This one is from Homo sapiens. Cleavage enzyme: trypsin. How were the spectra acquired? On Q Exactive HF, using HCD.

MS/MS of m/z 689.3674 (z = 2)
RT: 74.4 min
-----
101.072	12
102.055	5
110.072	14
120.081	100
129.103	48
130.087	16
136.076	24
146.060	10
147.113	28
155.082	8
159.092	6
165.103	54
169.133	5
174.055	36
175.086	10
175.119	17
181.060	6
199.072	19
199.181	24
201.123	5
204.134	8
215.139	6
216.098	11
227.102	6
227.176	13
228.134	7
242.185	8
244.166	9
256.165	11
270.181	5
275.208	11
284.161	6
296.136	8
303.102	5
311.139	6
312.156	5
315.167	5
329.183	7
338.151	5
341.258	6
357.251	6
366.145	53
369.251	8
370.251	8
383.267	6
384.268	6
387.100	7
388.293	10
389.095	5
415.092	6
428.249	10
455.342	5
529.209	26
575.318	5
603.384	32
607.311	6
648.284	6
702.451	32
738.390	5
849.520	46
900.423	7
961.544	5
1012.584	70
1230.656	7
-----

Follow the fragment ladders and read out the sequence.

Precursor record: m/z 689.3674 | charge 2+ | neutral mass 1376.720 Da.

y ladder from the C-terminus, baseline water + proton = 19.018:
y1 147.113: +128.095 = K
y2 275.208: +128.095 = K
y3 388.293: +113.085 = L/I
y5 603.384: +215.091 = possibly N + T, or Q + S (order not shown)
y6 702.451: +99.067 = V
y7 849.520: +147.069 = F
y8 1012.584: +163.064 = Y
y? 1230.656: +218.072 = possibly A + M(+15.99), or M + S (order not shown)
Whole peptide (MH+) minus the last y ion: 147.07 = F

b ions, from the N-terminus, starting at a proton (1.007):
b? 366.145: +365.138 = a stretch of undetermined residues
b? 529.209: +163.064 = Y

Partial sequence: F[gap 218.072]YFV[gap 215.091]LKK. L = Leu or Ile.

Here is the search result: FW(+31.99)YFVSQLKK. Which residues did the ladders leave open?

218.072 = W(+31.99) (calculated 218.069)
215.091 = SQ (calculated 215.091)
Calculated mass 1376.713 Da; observed 1376.720 Da.

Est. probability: 0.90
What each peak is:
147.113  y1
275.208  y2
388.293  y3
603.384  y5
702.451  y6
849.520  y7
1012.584  y8
1230.656  y9
366.145  b2
529.209  b3
129.103  y1-18
130.087  y1-17
607.311  b9-18^2
338.151  a2
216.098  SQ internal
242.185  LK internal
311.139  YF internal
315.167  VSQ internal
329.183  SQL internal
428.249  VSQL internal
101.072  Imm-Q
120.081  Imm-F
136.076  Imm-Y
159.092  Imm-W